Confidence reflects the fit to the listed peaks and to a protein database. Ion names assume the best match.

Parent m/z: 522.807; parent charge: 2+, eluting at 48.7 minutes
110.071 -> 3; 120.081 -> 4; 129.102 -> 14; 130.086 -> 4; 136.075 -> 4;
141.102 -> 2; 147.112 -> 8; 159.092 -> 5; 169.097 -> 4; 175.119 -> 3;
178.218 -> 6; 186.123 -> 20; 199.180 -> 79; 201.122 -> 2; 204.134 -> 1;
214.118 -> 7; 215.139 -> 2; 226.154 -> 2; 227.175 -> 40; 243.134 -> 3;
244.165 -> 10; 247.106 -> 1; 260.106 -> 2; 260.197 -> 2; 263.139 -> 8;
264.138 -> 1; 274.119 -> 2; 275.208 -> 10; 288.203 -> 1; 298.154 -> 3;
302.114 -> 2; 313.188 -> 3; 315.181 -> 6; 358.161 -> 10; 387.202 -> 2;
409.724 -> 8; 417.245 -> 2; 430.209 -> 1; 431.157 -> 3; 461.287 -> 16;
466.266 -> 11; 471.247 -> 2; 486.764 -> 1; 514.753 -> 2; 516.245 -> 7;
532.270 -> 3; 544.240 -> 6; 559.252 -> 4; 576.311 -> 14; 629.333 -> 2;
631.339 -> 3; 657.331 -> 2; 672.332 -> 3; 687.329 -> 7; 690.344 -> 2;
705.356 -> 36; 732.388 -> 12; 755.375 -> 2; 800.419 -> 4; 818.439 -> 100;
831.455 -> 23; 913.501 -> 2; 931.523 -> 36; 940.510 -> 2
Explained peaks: [(147.112, "y1 +K"), (275.208, "y2 +K"), (461.287, "y3 +W"), (576.311, "y4 +D"), (705.356, "y5 +E"), (818.439, "y6 +I"), (409.724, "y6(2+)"), (931.523, "y7 +L"), (466.266, "y7(2+)"), (227.175, "b2 +IL"), (129.102, "y1-18"), (130.086, "y1-17"), (199.180, "a2"), (215.139, "IE-28 internal"), (243.134, "IE internal"), (274.119, "DW-28 internal"), (302.114, "DW internal"), (315.181, "WK internal"), (358.161, "IED internal"), (430.209, "DWK internal"), (431.157, "EDW internal"), (471.247, "LIED internal"), (544.240, "IEDW internal"), (559.252, "EDWK internal"), (159.092, "W immonium")]
Proposed peptide: ILIEDWKK
Confidence: confident
Elemental formula: C50H81N11O13
Explained intensity: 71%
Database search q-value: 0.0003
Protein: Glucosidase 2 subunit beta (PRKCSH, P14314)
Location: 143-150
Stretches of unproven order: none

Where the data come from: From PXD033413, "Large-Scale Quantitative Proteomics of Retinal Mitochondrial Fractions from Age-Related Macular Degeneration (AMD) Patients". The sample is from Homo sapiens. Conditions of this sample: material: retinal pigment epithelium, organelle-enriched fraction; clinical group: early AMD (Minnesota Grading System stage 2). Protease: trypsin. Spectrometer: Orbitrap Fusion Lumos.